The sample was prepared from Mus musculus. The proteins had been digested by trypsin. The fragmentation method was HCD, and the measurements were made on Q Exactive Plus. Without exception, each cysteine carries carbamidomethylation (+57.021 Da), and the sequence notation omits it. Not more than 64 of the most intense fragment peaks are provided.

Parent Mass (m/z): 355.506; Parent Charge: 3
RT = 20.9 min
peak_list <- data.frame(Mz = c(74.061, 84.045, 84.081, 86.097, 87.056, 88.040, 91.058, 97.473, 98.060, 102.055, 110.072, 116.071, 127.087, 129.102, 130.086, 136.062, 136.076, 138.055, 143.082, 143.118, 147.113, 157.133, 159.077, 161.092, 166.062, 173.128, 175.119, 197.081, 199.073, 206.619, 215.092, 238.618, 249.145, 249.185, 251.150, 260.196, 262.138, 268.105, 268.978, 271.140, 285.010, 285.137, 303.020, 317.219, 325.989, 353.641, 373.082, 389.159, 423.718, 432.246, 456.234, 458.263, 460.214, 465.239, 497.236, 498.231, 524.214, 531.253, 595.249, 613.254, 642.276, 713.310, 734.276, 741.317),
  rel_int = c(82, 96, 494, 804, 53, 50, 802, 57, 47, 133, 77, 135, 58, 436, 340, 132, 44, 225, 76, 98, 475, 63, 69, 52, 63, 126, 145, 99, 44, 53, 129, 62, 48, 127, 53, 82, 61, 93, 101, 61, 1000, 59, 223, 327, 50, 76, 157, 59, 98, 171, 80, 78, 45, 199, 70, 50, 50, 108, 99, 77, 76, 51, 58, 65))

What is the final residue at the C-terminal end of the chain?
K (lysine).

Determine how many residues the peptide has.
Residue count: 9.

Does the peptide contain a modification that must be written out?
Affirmative: oxidation on M2 and deamidation on N6.

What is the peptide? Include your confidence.
AM(ox)REEN(deam)GLK (99%)

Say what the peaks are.
74.061 [y1^2], 84.045 [imm. E-H2O], 84.081 [imm. K-NH3], 86.097 [imm. L/I], 102.055 [imm. E], 129.102 [y1-H2O], 130.086 [y1-NH3], 147.113 [y1], 260.196 [y2], 317.219 [y3], 423.718 [y7^2], 432.246 [y4], 465.239 [y8-CH4SO^2], 497.236 [y8^2], 741.317 [b7-CH4SO]

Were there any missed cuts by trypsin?
Missed sites: 1, after R3.

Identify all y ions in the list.
y1, y2, y3, y4, y7 and y8.

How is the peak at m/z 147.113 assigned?
Peak at m/z 147.113, assigned y1: the last residue (K), charge 1+.